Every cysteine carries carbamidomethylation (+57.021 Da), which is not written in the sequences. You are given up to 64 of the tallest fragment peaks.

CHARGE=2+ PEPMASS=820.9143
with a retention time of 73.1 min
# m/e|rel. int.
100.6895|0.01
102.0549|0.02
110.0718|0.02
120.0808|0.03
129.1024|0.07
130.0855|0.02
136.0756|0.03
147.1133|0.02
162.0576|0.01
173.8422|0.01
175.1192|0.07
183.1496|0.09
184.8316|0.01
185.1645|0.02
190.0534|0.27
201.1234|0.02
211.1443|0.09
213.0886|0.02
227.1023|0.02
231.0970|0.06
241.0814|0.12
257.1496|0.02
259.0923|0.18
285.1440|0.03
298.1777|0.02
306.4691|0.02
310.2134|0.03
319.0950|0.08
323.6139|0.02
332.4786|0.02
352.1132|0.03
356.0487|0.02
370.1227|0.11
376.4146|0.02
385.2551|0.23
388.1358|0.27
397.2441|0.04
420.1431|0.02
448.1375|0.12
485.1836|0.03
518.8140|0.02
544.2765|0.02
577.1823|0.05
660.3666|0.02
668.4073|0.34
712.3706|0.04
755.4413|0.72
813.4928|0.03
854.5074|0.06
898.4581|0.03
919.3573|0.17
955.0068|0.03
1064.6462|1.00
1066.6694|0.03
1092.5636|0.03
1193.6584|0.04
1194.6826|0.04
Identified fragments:
mz,ion
102.0549,E immonium
162.0576,a1
175.1192,y1
183.1496,internal-PL-CO
190.0534,b1
211.1443,internal-PL
227.1023,internal-EP
231.0970,internal-EE-CO
241.0814,internal-EE-H2O
259.0923,internal-EE
310.2134,internal-PLV
319.0950,b2
370.1227,internal-EEE-H2O
385.2551,y3
388.1358,internal-EEE
397.2441,internal-PLVS
420.1431,a3
448.1375,b3
485.1836,internal-EEEP
577.1823,b4
668.4073,y6
755.4413,y7
854.5074,y8
1064.6462,y10
Leading candidate: [Acetyl]-M[Oxidation]EEEPLVSPSVPIR (almost certain)
Modifications: acetylation on the N-terminus and oxidation on M1; Molecular formula: C71H117N17O25S; Monoisotopic mass: 1639.8127 Da; Share of listed intensity explained: 80%; Bond coverage: 9 of 13; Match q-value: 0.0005; Source protein: AT13609p (Dmel\CG17005, Q9VLD1); Protein positions: 1-14; Protein's organism: Drosophila melanogaster; Residues whose order the peaks leave open: P5-L6, P9-V11, P12-I13

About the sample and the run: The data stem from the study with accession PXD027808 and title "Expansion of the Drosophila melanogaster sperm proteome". The sample analysed here came from Drosophila melanogaster. Protease for the digest: trypsin. Recorded on Q Exactive.